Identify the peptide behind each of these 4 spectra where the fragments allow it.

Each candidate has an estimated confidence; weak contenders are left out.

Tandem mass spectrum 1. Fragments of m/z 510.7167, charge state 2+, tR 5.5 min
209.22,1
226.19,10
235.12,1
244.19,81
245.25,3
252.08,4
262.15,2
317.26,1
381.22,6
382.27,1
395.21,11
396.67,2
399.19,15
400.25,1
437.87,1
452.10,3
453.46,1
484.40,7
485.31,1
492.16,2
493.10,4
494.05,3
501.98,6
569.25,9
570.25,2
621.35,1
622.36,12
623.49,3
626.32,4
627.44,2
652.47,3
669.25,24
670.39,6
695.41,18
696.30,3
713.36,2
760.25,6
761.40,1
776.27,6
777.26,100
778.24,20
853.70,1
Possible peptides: {"HNM[+15.9949]LGGC[+47.9847]PK": "90%"}
Marked peaks: {"b7": 777.26, "y2": 244.19, "b7 isotope": 778.24, "b3": 399.19, "y6": 622.36, "y3": 395.21, "y2-H2O": 226.19, "b5": 569.25, "b7-NH3": 760.25, "b3-H2O": 381.22, "b6": 626.32, "b2": 252.08, "y4": 452.10, "y6 isotope": 623.49, "b5 isotope": 570.25, "y5-NH3": 492.16, "b6 isotope": 627.44, "b3 isotope": 400.25, "b2-NH3": 235.12, "b7-NH3 isotope": 761.40}

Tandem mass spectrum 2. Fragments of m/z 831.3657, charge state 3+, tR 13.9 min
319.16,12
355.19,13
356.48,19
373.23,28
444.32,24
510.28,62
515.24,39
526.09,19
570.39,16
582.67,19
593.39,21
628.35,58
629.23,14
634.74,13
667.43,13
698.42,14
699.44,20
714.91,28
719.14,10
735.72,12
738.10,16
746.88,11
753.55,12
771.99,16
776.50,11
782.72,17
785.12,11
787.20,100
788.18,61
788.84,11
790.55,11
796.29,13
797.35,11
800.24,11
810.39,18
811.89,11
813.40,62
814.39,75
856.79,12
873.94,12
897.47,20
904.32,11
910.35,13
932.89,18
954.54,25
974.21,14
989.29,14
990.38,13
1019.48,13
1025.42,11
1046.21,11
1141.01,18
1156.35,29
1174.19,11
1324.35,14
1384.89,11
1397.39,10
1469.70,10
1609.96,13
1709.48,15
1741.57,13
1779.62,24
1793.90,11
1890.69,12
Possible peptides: {"KAAAPAPEEEM[+15.9949]DEC[+47.9847]EQALAAEPK": "35%", "another sequence or form": "65%"}
Marked peaks: {"y14^2+": 814.39, "b6": 510.28, "y6": 628.35, "y5": 515.24, "y3": 373.23, "y4": 444.32, "y7": 699.44, "b16^2+": 897.47, "y8-NH3": 810.39, "b17^2+": 932.89, "b18^2+": 989.29, "y6 isotope": 629.23, "y3-H2O": 355.19, "y12-H2O^2+": 667.43, "b19^2+": 1025.42}

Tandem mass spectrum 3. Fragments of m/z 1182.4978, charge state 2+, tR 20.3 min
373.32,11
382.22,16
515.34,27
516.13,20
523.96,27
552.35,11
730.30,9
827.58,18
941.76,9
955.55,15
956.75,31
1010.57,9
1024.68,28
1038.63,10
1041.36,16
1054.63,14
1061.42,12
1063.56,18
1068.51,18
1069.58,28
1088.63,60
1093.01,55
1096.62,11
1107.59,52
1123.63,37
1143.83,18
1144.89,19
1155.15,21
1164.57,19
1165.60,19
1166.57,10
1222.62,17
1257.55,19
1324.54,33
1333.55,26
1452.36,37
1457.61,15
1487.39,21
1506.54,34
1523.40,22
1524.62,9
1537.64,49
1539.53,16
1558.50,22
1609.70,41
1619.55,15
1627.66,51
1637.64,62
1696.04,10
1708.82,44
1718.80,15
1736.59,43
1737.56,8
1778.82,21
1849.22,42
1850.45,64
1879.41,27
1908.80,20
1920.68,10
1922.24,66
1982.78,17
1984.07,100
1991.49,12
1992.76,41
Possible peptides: {"AAAPAPEEEM[+15.9949]DEC[+47.9847]EQALAAEPK": "40%", "another sequence or form": "60%"}
Marked peaks: {"y10": 1107.59, "y14": 1627.66, "b14": 1537.64, "b16": 1736.59, "y9": 956.75, "y5": 515.34, "y12-H2O": 1333.55, "b12": 1257.55, "y8": 827.58, "y17": 1982.78, "b5": 382.22, "b16-H2O": 1718.80, "y3": 373.32, "b18": 1920.68, "b16 isotope": 1737.56}

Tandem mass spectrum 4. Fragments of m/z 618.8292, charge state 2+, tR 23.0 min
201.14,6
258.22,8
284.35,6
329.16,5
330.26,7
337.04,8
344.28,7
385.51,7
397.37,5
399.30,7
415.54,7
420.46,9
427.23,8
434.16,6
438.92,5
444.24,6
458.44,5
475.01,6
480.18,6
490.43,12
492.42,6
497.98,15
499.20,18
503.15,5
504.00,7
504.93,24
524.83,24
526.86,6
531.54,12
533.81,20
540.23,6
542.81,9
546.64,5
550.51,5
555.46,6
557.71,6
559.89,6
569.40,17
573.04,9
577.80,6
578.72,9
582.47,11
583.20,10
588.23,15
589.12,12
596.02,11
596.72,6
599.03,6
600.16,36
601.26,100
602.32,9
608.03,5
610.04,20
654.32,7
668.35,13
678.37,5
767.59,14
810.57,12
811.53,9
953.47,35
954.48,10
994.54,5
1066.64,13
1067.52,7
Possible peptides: {"AVLGEVKLC[+47.9847]EK": "90%"}
Marked peaks: {"y8": 953.47, "y9-H2O^2+": 524.83, "precursor-H2O^2+": 610.04, "y9^2+": 533.81, "b6": 569.40, "y6": 767.59, "y9": 1066.64, "y5": 668.35, "b8": 810.57, "y8 isotope": 954.48, "y2-H2O": 258.22, "y3": 427.23, "y9 isotope": 1067.52, "b3": 284.35, "y4": 540.23}

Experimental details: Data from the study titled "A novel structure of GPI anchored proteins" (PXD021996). Species: Homo sapiens. The study asks how GPI anchors are linked to proteins when the third mannose or its ethanolamine-phosphate is missing. Tagged CD59 was released by PI-PLC from wild type and PIGB-knockout HEK293 cells, purified, and the GPI-linked C-terminal peptide was analysed by LC-MS. The peptides come from proteins digested with trypsin. Note that the instrument was LTQ Orbitrap Velos. The fragment scans are low resolution (about ±0.5 m/z).